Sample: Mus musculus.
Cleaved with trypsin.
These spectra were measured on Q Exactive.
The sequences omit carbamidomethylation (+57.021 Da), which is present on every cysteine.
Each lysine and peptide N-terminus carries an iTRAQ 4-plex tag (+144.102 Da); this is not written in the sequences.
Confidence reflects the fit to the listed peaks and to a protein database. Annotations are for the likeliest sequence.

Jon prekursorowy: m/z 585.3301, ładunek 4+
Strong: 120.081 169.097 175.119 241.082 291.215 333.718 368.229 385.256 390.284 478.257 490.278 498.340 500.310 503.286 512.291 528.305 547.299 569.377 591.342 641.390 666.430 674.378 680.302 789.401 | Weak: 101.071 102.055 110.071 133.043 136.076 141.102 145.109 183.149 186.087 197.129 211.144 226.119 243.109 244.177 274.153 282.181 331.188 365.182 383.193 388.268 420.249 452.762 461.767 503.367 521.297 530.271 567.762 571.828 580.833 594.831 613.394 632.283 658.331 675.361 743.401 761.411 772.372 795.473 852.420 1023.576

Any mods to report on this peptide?
No.

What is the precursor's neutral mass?
The m/z less the proton mass (1.00728), all multiplied by 4, is 2337.291 Da.

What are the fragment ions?
y_1 +R = 175.119 | y_3 +PL = 385.256 | y_4 +L = 498.340 | y_5 +A = 569.377 | y_6 +P = 666.430 | y_6++ = 333.718 | y_7 +E = 795.473 | b_1 +V = 244.177 | b_3 +FH = 528.305 | b_4 +L = 641.390 | b_6++ +PT = 420.249 | b_8++ +TT = 521.297 | b_9++ +F = 594.831 | y_3-NH3 = 368.229 | b_7-H2O++ = 461.767 | b_8-H2O = 1023.576 | b_8-H2O++ = 512.291 | a_3 = 500.310 | a_4 = 613.394 | parent-H2O++++ = 580.833 | int PA-CO = 141.102 | int PA = 169.097 | int LP-CO = 183.149 | int GQ = 186.087 | int LP = 211.144 | int GGQ = 243.109 | int PAL = 282.181 | imm Q = 101.071 | imm E = 102.055 | imm H = 110.071 | imm F = 120.081 | whole tag = 145.109

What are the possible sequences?
VFHLPTTTFIGGQEPALPLR
Confidence in the match: 0.99
Runners-up: none in contention